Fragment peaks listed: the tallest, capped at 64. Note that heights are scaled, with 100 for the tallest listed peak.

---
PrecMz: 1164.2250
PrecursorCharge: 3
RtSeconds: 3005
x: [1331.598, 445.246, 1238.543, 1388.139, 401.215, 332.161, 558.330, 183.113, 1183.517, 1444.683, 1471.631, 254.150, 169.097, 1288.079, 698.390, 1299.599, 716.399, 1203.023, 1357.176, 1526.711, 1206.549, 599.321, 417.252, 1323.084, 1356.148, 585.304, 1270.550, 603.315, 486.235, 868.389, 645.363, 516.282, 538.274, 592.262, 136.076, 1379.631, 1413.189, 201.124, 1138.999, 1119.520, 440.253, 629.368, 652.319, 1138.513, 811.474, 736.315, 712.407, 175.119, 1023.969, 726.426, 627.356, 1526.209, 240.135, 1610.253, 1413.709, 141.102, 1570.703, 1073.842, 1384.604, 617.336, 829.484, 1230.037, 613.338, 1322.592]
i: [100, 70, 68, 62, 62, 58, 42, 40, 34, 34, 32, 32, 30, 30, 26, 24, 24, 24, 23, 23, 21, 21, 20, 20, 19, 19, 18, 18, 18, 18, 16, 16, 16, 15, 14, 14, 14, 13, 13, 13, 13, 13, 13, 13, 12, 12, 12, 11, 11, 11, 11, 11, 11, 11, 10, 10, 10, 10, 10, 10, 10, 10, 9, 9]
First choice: VTAPAYLISVAENDAIEYVSNSPM[Oxidation]ASENHPER [0.99]
Modifications: oxidation on M24
Calculated monoisotopic mass: 3489.6358 Da
Intensity explained: 85%
Bond coverage: 21 of 31
Protein: Small ribosomal subunit protein uS4 (rps4, Q6LXN0)
Protein positions: 138-169
Protein's organism: Methanococcus maripaludis
Stretches of unproven order: V1-T2, P4-A5, N13-D14, A15-Y18, P23-A25, S26-E27, P30-E31
Peak labels:
175.119 → y(1)
401.215 → y(3)
538.274 → y(4)
652.319 → y(5)
868.389 → y(7)
1183.517 → y(10)
592.262 → y(10)++
1270.550 → y(11)
1384.604 → y(12)
1471.631 → y(13)
736.315 → y(13)++
1570.703 → y(14)
1023.969 → y(18)++
1138.513 → y(20)++
1203.023 → y(21)++
1238.543 → y(22)++
1288.079 → y(23)++
1331.598 → y(24)++
1388.139 → y(25)++
1444.683 → y(26)++
1526.209 → y(27)++
1610.253 → y(29)++
1073.842 → y(29)+++
201.124 → b(2)
440.253 → b(5)
603.315 → b(6)
716.399 → b(7)
829.484 → b(8)
1119.520 → y(10)-CH4SO
1206.549 → y(11)-CH4SO
1230.037 → y(22)-NH3++
1299.599 → y(24)-CH4SO++
1322.592 → y(24)-H2O++
1323.084 → y(24)-NH3++
1379.631 → y(25)-NH3++
183.113 → b(2)-H2O
254.150 → b(3)-H2O
585.304 → b(6)-H2O
698.390 → b(7)-H2O
811.474 → b(8)-H2O
141.102 → int AP-CO
169.097 → int AP
240.135 → int APA
332.161 → int PAY
445.246 → int PAYL
558.330 → int PAYLI
645.363 → int PAYLIS
136.076 → immonium Y
1526.711 → y(27)++ isotope

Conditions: Species listed for the study: Nitratidesulfovibrio vulgaris str. Hildenborough and Methanococcus maripaludis S2. The sample: treatment: monoculture; material: whole cells; medium: CCMA medium, anaerobic, 37 °C; time: stationary phase. The sample was digested using trypsin. Tandem mass spectra were obtained on Orbitrap Exploris 480 by means of HCD fragmentation.